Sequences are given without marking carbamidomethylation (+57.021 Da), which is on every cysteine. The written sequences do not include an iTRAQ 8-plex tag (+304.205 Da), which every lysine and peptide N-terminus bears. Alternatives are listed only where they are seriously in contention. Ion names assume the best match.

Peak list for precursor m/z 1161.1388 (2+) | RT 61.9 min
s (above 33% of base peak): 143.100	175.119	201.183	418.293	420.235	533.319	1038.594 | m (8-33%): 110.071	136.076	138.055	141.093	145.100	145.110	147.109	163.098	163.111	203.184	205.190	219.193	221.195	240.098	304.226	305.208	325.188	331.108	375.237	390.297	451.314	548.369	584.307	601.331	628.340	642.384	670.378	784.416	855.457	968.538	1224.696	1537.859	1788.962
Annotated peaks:
* 110.071 = imm H
* 175.119 = y(1)
* 325.188 = int. PLN
* 375.237 = y(3)
* 390.297 = a(1)
* 418.293 = b(1)
* 533.319 = b(2)
* 584.307 = y(5)-NH3
* 601.331 = y(5)
* 642.384 = a(3)
* 670.378 = b(3)
* 784.416 = b(4)
* 855.457 = b(5)
* 968.538 = b(6)
* 1038.594 = y(9)
* 1224.696 = y(11)
* 1537.859 = y(14)
* 1788.962 = y(16)
Best hit: LDHNALESVPLNLPESLR
Reliability: very strong, 99%
Chemical formula: C95[13C]7H169N28[15N]O32; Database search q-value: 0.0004; From protein: Mimecan (OGN, P20774); Cleavage: one end was not made by the enzyme; Order taken from the database: S8-V9, P10-L13, P14-E15, S16-L17

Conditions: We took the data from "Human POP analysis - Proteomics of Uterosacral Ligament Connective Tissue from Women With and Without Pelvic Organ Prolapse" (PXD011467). The biological source of the sample is Homo sapiens. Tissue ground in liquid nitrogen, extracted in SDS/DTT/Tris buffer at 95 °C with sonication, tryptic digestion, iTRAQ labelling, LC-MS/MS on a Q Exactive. Digested with trypsin. Instrument | Q Exactive.